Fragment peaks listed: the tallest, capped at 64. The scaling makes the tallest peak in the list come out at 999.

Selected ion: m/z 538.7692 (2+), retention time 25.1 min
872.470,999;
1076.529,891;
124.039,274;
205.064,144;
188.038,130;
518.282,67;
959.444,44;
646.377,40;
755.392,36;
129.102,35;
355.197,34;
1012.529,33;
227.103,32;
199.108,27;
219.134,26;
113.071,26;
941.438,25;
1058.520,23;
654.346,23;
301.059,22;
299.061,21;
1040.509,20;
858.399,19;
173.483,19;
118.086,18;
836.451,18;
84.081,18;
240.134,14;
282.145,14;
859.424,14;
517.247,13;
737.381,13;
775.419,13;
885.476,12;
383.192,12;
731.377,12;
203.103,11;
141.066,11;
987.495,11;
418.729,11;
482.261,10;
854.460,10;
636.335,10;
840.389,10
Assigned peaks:
| m/z | ion |
|---|---|
| 118.09 | y1 |
| 219.13 | y2 |
| 518.28 | y5 |
| 646.38 | y6 |
| 775.42 | y7 |
| 872.47 | y8 |
| 205.06 | b2 |
| 858.40 | b8 |
| 959.44 | b9 |
| 854.46 | y8-H2O |
| 141.07 | b2-CH4SO |
| 840.39 | b8-H2O |
| 941.44 | b9-H2O |
| 1076.53 | precursor |
| 199.11 | int. PT |
| 203.10 | int. TT |
| 227.10 | int. PE |
| 355.20 | int. PEK |
| 654.35 | int. PEKPTT |
| 84.08 | imm K-NH3 |
Ranking:
- GM[Oxidation]PEKPTTTV	very strong, 99%
Elemental formula: C45H77N11O17S; Bond coverage: 6 of 9; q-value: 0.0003

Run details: Species: Homo sapiens. Recorded for this sample: run type: fraction series; strain: SK-N-MC expressing HLA-A*02:01; material: cells; health: Ewing sarcoma; treatment: untreated; extract: HLA class I peptides (bb7.2 immunoprecipitation); fraction: 1. Proteolytic digestion was not part of the sample preparation. Instrument used: Orbitrap Fusion.